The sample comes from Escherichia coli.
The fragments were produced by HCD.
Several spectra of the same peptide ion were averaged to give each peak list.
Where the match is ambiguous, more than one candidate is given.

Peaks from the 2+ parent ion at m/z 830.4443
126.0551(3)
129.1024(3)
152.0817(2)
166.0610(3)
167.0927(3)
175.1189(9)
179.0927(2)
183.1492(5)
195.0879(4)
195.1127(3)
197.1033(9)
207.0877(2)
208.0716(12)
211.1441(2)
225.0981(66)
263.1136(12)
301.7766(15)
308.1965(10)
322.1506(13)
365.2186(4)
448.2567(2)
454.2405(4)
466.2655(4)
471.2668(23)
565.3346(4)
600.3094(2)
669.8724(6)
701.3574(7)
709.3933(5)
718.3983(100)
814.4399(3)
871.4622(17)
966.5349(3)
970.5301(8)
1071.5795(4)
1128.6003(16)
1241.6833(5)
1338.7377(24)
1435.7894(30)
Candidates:
  SHPPIGTVGLTEPQAR, 99%
Modifications: none
Elemental formula: C72H118N22O23
Matched intensity: 86%
Bond coverage: 12 of 15
Source protein: Glutathione reductase (gor, P06715)
Order not shown by the fragments: S1-H2, P13-A15
Assignments: y1 at 175.1189, internal PI-CO at 183.1492, internal PP at 195.1127, a2 at 197.1033, b2-H2O at 207.0877, internal PI at 211.1441, b2 at 225.0981, internal PPI at 308.1965, b3 at 322.1506, internal PPIG at 365.2186, y4-NH3 at 454.2405, internal PPIGT at 466.2655, y4 at 471.2668, internal PPIGTV at 565.3346, y5 at 600.3094, y13++ at 669.8724, y6 at 701.3574, y14-H2O++ at 709.3933, y14++ at 718.3983, y7 at 814.4399, y8 at 871.4622, y9 at 970.5301, y10 at 1071.5795, y11 at 1128.6003, y12 at 1241.6833, y13 at 1338.7377, y14 at 1435.7894